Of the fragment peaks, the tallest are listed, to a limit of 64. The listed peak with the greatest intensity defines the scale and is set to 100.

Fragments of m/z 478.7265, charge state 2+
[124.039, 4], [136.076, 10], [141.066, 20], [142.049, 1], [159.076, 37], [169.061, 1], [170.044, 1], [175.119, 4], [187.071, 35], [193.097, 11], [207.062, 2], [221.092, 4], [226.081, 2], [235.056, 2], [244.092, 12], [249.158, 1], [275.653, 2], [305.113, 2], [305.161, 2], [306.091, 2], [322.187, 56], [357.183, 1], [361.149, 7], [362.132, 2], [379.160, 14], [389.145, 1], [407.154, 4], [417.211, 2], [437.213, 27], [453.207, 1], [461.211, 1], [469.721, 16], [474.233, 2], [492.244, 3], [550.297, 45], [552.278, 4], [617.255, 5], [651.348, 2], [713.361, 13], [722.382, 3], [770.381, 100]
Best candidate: GEGYIDFR
Confidence: confident, 99%
Also possible: none found
Neutral mass: 955.438 Da
Marked peaks: immonium Y (136.08), a2+ (159.08), b2-H2O+ (169.06), y1+ (175.12), b2+ (187.07), internal GY-CO (193.10), internal GY (221.09), b3-H2O+ (226.08), b3+ (244.09), y4++ (275.65), y2-NH3+ (305.16), y2+ (322.19), y5++ (357.18), a4+ (379.16), b4-H2O+ (389.15), b4+ (407.15), y3+ (437.21), parent-H2O++ (469.72), y4+ (550.30), b6-H2O+ (617.26), y5+ (713.36), y6+ (770.38)

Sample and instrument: Organism: Homo sapiens. Fragmentation: HCD.